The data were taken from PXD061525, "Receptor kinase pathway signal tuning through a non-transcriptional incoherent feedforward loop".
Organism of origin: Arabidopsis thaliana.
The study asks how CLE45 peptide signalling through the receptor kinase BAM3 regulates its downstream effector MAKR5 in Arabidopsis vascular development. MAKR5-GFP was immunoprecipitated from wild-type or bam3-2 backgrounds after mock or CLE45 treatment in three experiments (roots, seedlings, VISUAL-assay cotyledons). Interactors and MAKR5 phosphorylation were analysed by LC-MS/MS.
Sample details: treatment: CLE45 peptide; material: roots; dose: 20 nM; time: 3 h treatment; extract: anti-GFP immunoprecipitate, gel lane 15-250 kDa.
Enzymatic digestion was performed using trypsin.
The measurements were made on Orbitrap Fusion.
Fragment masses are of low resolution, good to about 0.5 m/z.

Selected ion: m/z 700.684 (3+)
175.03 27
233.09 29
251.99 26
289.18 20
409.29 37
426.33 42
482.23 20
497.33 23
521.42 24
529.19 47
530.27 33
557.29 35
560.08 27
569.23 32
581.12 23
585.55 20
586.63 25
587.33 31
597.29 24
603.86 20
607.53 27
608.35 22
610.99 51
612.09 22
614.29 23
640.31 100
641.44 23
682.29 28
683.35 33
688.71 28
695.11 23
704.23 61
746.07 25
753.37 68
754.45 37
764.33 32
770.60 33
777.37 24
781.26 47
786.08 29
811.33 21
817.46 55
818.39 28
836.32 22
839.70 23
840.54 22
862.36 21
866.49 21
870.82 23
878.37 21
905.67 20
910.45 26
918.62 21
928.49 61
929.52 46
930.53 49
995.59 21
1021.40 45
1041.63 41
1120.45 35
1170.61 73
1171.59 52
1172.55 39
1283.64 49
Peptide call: FIVHNTSELELLM[Oxidation]MHNR (confidence 0.95) or FIVHNTSELELLMM[Oxidation]HNR (confidence 0.05)
Too few site-determining ions to place the modification firmly.
Elemental formula: C91H146N26O27S2 | Calculated monoisotopic mass: 2099.0292 Da | Cleavages seen: 12 of 16 | From protein: Large ribosomal subunit protein eL32y (RPL32B, Q9FHG2) | Position in protein: 75-91 | Species: Arabidopsis thaliana
Identified fragments (best match): y1 (175.03), y2 (289.18), y3 (426.33), y4 (557.29), y5 (704.23), y6 (817.46), y7 (930.53), y9^2 (586.63), y14^2 (870.82), y14^3 (581.12), y15^3 (614.29), b4 (497.33), b8 (928.49), b9 (1041.63), b10 (1170.61), b11 (1283.64), b8-H2O (910.45), a2 (233.09), y6^2 or y3-NH3 (409.29), b9^2 or y8-H2O^2 (521.42), y6 isotope (818.39), b8 isotope (929.52), b10 isotope (1171.59)